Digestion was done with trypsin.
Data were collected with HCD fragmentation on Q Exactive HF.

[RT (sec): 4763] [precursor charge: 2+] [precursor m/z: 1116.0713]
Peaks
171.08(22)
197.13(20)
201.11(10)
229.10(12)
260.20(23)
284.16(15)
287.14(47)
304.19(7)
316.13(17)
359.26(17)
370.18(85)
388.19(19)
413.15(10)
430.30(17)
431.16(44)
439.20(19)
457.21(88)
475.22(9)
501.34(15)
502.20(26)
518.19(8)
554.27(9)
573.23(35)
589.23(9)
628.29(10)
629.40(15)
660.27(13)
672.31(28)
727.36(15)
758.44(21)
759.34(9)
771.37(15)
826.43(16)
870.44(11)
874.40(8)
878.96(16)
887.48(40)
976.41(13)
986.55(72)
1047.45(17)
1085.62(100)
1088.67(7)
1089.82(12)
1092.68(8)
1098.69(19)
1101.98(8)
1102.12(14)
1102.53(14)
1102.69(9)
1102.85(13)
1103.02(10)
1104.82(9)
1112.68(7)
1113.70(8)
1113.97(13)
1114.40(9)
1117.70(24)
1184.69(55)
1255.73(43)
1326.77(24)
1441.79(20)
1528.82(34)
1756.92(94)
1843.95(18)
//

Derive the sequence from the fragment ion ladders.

At charge 2+, a precursor m/z of 1116.0713 gives a neutral mass of 2230.128 Da.

Here is the y series, read from the C-terminus and starting from water plus a proton (19.018):
y2 260.20: +241.18 = maybe K + L/I; order not shown
y3 359.26: +99.06 = V
y4 430.30: +71.04 = A
y5 501.34: +71.04 = A
y6 629.40: +128.06 = Q
y7 758.44: +129.04 = E
y8 887.48: +129.04 = E
y9 986.55: +99.07 = V
y10 1085.62: +99.07 = V
y11 1184.69: +99.07 = V
y12 1255.73: +71.04 = A
y13 1326.77: +71.04 = A
y14 1441.79: +115.02 = D
y15 1528.82: +87.03 = S
y17 1756.92: +228.10 = maybe D + L/I, or E + V, or M + P, or N + N; order not shown
y18 1843.95: +87.03 = S
Last y -> MH+ (whole peptide): 387.19 = a gap (residues unknown)

Take a proton (1.007) as the start and read the b series from the N-terminus:
b(n) 287.14: +286.13 = a gap (residues unknown)
b(n) 388.19: +101.05 = T
b(n) 475.22: +87.03 = S
b(n) 976.41: +501.19 = a gap (residues unknown)
b(n) 1047.45: +71.04 = A

These singly charged ions give only part of the sequence: (286.13 Da)TS(228.10 Da)SDAAVVVEEQAAV(241.18 Da).

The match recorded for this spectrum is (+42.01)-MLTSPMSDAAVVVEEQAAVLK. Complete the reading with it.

Gap 286.13 -> (+42.01)-ML (286.135)
Gap 228.10 -> PM (228.093)
Gap 241.18 -> LK (241.179)
Peptide mass: 2230.123 Da (calculated).

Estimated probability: 0.99
Matched peaks:
1085.62: y10
1756.92: y17
457.21: b4-H2O
370.18: b3-H2O
986.55: y9
1184.69: y11
287.14: b2
431.16: int. PMSD
1255.73: y12
887.48: y8
573.23: int. PMSDAA
1528.82: y15
502.20: int. PMSDA
1326.77: y13
260.20: y2
758.44: y7
1441.79: y14
388.19: b3
1843.95: y18
430.30: y4
1047.45: b10
359.26: y3
316.13: int. SPM
878.96: y17++
501.34: y5
629.40: y6
976.41: b9
229.10: int. PM
201.11: int. PM-CO
475.22: b4
554.27: b5-H2O